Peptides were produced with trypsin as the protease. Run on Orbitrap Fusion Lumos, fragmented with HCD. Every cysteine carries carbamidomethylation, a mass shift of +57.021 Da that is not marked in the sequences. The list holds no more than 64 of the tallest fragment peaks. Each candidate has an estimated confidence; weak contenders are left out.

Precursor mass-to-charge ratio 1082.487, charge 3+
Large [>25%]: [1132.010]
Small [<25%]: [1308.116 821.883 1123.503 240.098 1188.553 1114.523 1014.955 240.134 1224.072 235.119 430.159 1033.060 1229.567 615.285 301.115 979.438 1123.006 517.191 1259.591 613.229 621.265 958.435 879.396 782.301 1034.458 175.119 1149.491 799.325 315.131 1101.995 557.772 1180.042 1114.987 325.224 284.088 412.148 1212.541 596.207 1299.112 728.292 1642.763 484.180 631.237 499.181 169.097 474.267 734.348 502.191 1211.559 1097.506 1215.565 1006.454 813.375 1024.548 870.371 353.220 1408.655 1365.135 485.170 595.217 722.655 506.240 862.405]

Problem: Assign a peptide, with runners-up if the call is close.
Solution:
1. [Acetyl]-SQGDSNPAAIPHAAEDIQGDDRWMSQHNR (very strong, 99%)

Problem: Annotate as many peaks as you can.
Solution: 1132.010: y19^2+ | 1308.116: y23^2+ | 821.883: y13^2+ | 1123.503: y19-NH3^2+ | 240.098: b2-H2O | 1188.553: y20^2+ | 1014.955: y17^2+ | 240.134: internal PAA | 1224.072: y21^2+ | 235.119: internal PH | 430.159: b4 | 1229.567: y9 | 615.285: y9^2+ | 301.115: internal QGD | 979.438: y16^2+ | 1123.006: y19-H2O^2+ | 517.191: b5 | 1259.591: y22^2+ | 613.229: b6-H2O | 621.265: internal PHAAED | 958.435: y7 | 879.396: y14^2+ | 782.301: b8-NH3 | 175.119: y1 | 799.325: b8 | 315.131: b3 | 557.772: y8^2+ | 1180.042: y20-NH3^2+ | 412.148: b4-H2O | 1212.541: y9-NH3 | 1299.112: y23-H2O^2+ | 728.292: b7 | 1642.763: y13 | 631.237: b6 | 499.181: b5-H2O | 169.097: internal PA | 1211.559: y9-H2O | 1097.506: y8-NH3 | 1215.565: y21-NH3^2+ | 813.375: y13-NH3^2+ | 353.220: internal PAAI | 1408.655: y25^2+ | 1365.135: y24^2+ | 506.240: internal PHAAE

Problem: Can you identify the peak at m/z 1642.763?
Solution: The ion observed at m/z 1642.763 is y13. It represents the last 13 residues (IQGDDRWMSQHNR), charge 1+.

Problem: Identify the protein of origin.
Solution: Platelet-activating factor acetylhydrolase IB subunit alpha2 (Pafah1b2, Q61206), residues 2 to 30.